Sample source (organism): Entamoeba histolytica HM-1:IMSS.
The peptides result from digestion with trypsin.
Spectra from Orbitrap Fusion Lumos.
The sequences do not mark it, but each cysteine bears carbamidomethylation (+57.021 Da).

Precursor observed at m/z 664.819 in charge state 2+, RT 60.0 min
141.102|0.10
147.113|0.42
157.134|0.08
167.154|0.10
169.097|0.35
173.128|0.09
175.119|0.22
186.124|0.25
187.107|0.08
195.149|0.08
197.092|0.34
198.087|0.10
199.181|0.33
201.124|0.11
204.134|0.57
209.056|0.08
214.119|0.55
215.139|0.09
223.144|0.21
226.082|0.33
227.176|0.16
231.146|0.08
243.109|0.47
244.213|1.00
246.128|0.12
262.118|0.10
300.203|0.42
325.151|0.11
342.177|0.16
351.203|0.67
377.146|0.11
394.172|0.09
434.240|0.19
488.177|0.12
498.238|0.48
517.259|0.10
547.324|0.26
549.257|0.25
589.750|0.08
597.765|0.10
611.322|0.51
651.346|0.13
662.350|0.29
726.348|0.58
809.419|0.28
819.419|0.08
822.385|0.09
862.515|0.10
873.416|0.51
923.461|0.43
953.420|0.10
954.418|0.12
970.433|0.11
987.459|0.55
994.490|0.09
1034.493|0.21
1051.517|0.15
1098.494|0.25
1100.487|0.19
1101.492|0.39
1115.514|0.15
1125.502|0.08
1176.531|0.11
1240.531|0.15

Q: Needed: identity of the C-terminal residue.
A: Lysine, i.e. K.

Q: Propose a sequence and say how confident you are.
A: {"VNQNFDLM[+15.9949]FGK": "firm, 99%"}

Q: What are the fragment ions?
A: 147.113 -> y(1)+; 204.134 -> y(2)+; 351.203 -> y(3)+; 498.238 -> y(4)+; 611.322 -> y(5)+; 726.348 -> y(6)+; 873.416 -> y(7)+; 987.459 -> y(8)+; 1115.514 -> y(9)+; 214.119 -> b(2)+; 342.177 -> b(3)+; 1125.502 -> b(9)+; 187.107 -> y(2)-NH3+; 434.240 -> y(4)-CH4SO+; 547.324 -> y(5)-CH4SO+; 662.350 -> y(6)-CH4SO+; 809.419 -> y(7)-CH4SO+; 923.461 -> y(8)-CH4SO+; 970.433 -> y(8)-NH3+; 1051.517 -> y(9)-CH4SO+; 1098.494 -> y(9)-NH3+; 549.257 -> y(9)-H2O++; 197.092 -> b(2)-NH3+; 325.151 -> b(3)-NH3+; 186.124 -> a(2)+; 243.109 -> internal NQ; 262.118 -> internal NF; 377.146 -> internal NFD

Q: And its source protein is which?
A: Tubulin alpha chain (A-TUB, P31017), residues 397 to 407.

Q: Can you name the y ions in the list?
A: y1, y2, y3, y4, y5, y6, y7, y8 and y9.